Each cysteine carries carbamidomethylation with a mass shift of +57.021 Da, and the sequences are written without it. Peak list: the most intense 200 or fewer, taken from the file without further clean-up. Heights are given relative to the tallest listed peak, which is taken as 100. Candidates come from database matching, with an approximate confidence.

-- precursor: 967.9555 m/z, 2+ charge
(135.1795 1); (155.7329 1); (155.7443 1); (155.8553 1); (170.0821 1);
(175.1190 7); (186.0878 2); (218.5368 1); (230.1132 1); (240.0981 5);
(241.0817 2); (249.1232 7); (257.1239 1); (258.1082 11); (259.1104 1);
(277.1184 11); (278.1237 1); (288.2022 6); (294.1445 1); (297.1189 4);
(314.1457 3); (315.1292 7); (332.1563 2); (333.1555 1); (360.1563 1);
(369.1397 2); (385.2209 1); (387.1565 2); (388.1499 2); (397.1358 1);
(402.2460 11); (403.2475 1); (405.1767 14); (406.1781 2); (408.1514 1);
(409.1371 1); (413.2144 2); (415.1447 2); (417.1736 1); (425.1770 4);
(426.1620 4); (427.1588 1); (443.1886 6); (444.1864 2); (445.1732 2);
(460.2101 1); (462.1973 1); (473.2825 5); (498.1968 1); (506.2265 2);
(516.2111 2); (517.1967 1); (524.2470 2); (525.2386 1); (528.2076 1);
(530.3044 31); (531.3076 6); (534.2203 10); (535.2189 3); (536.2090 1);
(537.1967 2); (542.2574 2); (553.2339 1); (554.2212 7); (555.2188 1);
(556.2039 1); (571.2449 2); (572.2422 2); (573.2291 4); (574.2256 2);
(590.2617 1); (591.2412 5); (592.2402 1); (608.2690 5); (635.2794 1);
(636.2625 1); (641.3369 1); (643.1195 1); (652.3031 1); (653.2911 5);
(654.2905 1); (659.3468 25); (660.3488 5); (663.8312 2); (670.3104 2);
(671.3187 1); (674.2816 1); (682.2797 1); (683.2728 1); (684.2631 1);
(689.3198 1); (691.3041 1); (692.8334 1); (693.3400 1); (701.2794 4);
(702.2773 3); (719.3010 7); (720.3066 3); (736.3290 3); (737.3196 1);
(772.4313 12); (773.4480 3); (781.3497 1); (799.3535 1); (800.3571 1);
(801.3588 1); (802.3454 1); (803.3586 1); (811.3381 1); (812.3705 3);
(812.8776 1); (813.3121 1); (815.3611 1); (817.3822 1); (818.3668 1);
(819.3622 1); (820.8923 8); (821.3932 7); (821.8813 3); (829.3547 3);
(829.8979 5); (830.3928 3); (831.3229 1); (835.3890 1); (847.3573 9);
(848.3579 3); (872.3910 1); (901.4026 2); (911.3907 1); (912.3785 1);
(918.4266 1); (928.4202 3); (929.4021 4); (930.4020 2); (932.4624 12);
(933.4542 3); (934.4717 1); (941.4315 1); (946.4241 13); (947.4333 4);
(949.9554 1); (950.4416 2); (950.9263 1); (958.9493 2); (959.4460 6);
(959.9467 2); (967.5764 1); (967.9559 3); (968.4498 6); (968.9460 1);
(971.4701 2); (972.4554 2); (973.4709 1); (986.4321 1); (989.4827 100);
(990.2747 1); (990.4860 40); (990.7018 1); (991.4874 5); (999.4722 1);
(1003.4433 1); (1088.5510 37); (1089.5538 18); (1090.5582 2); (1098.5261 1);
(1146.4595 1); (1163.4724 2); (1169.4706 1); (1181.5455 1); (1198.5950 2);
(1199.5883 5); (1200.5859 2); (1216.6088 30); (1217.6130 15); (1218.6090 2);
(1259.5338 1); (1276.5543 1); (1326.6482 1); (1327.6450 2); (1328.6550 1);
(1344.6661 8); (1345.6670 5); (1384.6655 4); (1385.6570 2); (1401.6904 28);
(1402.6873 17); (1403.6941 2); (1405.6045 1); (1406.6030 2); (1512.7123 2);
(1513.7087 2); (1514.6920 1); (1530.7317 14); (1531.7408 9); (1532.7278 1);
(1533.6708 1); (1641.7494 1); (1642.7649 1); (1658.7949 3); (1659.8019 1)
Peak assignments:
| m/z | ion |
|---|---|
| 175.12 | y1 |
| 288.20 | y2 |
| 402.25 | y3 |
| 473.28 | y4 |
| 530.30 | y5 |
| 659.35 | y6 |
| 772.43 | y7 |
| 932.46 | y8 |
| 989.48 | y9 |
| 1088.55 | y10 |
| 1216.61 | y11 |
| 1344.67 | y12 |
| 1401.69 | y13 |
| 1530.73 | y14 |
| 1658.79 | y15 |
| 829.90 | y15^2+ |
| 277.12 | b2 |
| 405.18 | b3 |
| 534.22 | b4 |
| 591.24 | b5 |
| 719.30 | b6 |
| 847.36 | b7 |
| 946.42 | b8 |
| 1003.44 | b9 |
| 1163.47 | b10 |
| 1276.55 | b11 |
| 1405.60 | b12 |
| 1533.67 | b14 |
| 385.22 | y3-NH3 |
| 641.34 | y6-H2O |
| 971.47 | y9-H2O |
| 972.46 | y9-NH3 |
| 1198.60 | y11-H2O |
| 1199.59 | y11-NH3 |
| 1326.65 | y12-H2O |
| 1327.65 | y12-NH3 |
| 663.83 | y12-H2O^2+ |
| 1384.67 | y13-NH3 |
| 692.83 | y13-NH3^2+ |
| 1512.71 | y14-H2O |
| 1513.71 | y14-NH3 |
| 820.89 | y15-H2O^2+ |
| 388.15 | b3-NH3 |
| 516.21 | b4-H2O |
| 517.20 | b4-NH3 |
| 573.23 | b5-H2O |
| 829.35 | b7-H2O |
| 928.42 | b8-H2O |
| 929.40 | b8-NH3 |
| 1146.46 | b10-NH3 |
| 1259.53 | b11-NH3 |
| 249.12 | a2 |
| 506.23 | a4 |
| 691.30 | a6 |
| 819.36 | a7 |
| 918.43 | a8 |
| 958.95 | precursor-H2O^2+ |
| 959.45 | precursor-NH3^2+ |
| 967.96 | precursor^2+ |
| 186.09 | int(GQ) |
| 230.11 | int(EQ-CO) |
| 240.10 | int(EQ-H2O) |
| 257.12 | int(QQ) |
| 258.11 | int(EQ) |
| 297.12 | int(QEG-H2O) |
| 314.15 | int(GQQ) |
| 315.13 | int(QEG) |
| 413.21 | int(GQQV) |
| 443.19 | int(QEGQ) |
| 259.11 | int(EQ) 13C |
| 278.12 | b2 13C |
| 403.25 | y3 13C |
| 406.18 | b3 13C |
| 531.31 | y5 13C |
| 535.22 | b4 13C |
| 592.24 | b5 13C |
| 660.35 | y6 13C |
| 693.34 | y13-NH3^2+ 13C |
| 720.31 | b6 13C |
| 821.39 | y15-H2O^2+ 13C |
| 830.39 | y15^2+ 13C |
| 848.36 | b7 13C |
| 930.40 | b8-NH3 13C |
| 947.43 | b8 13C |
| 959.95 | precursor-NH3^2+ 13C |
| 968.45 | precursor^2+ 13C |
| 968.95 | precursor^2+ 13C2 |
| 990.49 | y9 13C |
| 991.49 | y9 13C2 |
| 1089.55 | y10 13C |
| 1090.56 | y10 13C2 |
| 1200.59 | y11-NH3 13C |
| 1217.61 | y11 13C |
| 1218.61 | y11 13C2 |
| 1328.66 | y12-NH3 13C |
| 1345.67 | y12 13C |
| 1385.66 | y13-NH3 13C |
| 1402.69 | y13 13C |
| 1403.69 | y13 13C2 |
| 1531.74 | y14 13C |
| 1659.80 | y15 13C |
Top candidate: FEQEGQQVGCIEGANLR (0.99)
Calculated monoisotopic mass: 1933.8952 Da
Error: +0.6 ppm
Intensity explained: 84%
Cleavages seen: 15 of 16
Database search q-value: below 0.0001

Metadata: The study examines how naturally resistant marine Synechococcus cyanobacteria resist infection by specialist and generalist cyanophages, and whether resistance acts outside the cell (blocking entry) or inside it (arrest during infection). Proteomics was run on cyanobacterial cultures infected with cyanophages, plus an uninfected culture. Protein cleavage by trypsin. These are HCD spectra acquired on Q Exactive.